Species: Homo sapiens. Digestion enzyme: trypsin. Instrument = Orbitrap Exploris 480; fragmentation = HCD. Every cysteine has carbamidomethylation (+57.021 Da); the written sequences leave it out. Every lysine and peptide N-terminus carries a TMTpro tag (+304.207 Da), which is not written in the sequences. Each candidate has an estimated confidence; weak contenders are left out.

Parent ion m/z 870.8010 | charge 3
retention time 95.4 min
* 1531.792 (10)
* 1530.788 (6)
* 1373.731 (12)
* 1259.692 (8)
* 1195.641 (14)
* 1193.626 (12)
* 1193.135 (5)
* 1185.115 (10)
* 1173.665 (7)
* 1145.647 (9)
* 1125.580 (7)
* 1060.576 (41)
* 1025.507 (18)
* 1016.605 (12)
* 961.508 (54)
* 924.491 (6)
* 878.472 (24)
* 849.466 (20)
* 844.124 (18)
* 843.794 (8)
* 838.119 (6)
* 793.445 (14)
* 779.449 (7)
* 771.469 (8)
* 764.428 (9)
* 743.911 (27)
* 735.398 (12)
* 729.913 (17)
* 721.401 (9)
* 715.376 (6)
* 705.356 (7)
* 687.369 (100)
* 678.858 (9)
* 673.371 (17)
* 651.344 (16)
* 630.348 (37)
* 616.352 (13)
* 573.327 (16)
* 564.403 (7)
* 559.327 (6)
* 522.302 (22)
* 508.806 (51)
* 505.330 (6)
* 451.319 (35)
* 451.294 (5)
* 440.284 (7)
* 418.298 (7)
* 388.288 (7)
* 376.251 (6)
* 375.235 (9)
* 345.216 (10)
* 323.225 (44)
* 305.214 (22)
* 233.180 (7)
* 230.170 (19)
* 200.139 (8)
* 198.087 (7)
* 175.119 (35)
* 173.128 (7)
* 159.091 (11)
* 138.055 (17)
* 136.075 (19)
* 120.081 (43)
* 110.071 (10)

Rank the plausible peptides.
#1 RVEVLDENNLVM(+15.99)NLEFSIR (prob. 99%)

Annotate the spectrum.
120.081 (Imm-F) | 175.119 (y1) | 305.214 (cleaved tag) | 345.216 (b3 2+) | 375.235 (y3) | 451.294 (b5 2+) | 508.806 (b6 2+) | 522.302 (y4) | 573.327 (b7 2+) | 630.348 (b8 2+) | 651.344 (y5) | 678.858 (b9-NH3 2+) | 687.369 (b9 2+) | 735.398 (b10-NH3 2+) | 743.911 (b10 2+) | 764.428 (y6) | 771.469 (b4-NH3) | 793.445 (b11 2+) | 849.466 (precursor-CH4SO 3+) | 878.472 (y7) | 961.508 (y8-CH4SO) | 1016.605 (b6) | 1025.507 (y8) | 1060.576 (y9-CH4SO) | 1145.647 (b7) | 1173.665 (y10-CH4SO) | 1259.692 (b8) | 1373.731 (b9) | 1530.788 (y13-CH4SO) | 1531.792 (y13-CH4SO iso1)

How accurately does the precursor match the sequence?
Against the calculated m/z of 870.8009, the error is +0.2 ppm.

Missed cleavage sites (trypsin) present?
1 left uncut: after R1.

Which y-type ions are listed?
y1, y3, y4, y5, y6, y7 and y8.